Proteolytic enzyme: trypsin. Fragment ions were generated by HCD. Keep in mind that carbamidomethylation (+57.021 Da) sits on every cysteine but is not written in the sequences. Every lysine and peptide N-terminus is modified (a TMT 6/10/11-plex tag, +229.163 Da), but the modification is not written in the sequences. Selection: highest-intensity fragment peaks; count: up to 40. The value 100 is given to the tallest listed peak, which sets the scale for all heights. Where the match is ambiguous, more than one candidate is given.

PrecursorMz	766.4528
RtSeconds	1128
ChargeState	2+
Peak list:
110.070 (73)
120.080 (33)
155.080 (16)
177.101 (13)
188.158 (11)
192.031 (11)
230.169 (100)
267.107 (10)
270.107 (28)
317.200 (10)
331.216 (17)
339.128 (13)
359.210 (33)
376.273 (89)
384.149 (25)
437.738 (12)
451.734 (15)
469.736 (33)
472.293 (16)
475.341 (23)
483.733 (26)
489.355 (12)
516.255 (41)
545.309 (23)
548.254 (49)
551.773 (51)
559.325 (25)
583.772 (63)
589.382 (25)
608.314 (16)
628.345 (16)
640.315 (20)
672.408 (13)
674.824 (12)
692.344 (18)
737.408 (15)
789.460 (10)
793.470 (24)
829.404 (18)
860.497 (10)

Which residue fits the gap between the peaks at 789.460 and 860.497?
Subtraction gives 71.037, which matches the residue mass of alanine (A) (71.037).

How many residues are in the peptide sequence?
10 residues in total.

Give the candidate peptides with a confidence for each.
ELSLAGNELK (99%)

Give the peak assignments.
y1 (376.273) | y2 (489.355) | y5 (789.460) | y6 (860.497) | b1 (359.210) | b2 (472.293) | b3 (559.325) | b4 (672.408) | a1 (331.216) | whole tag (230.169)

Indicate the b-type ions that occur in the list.
b1, b2, b3 and b4.

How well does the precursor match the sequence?
theoretical_mz=766.4584; error=-7.3 ppm.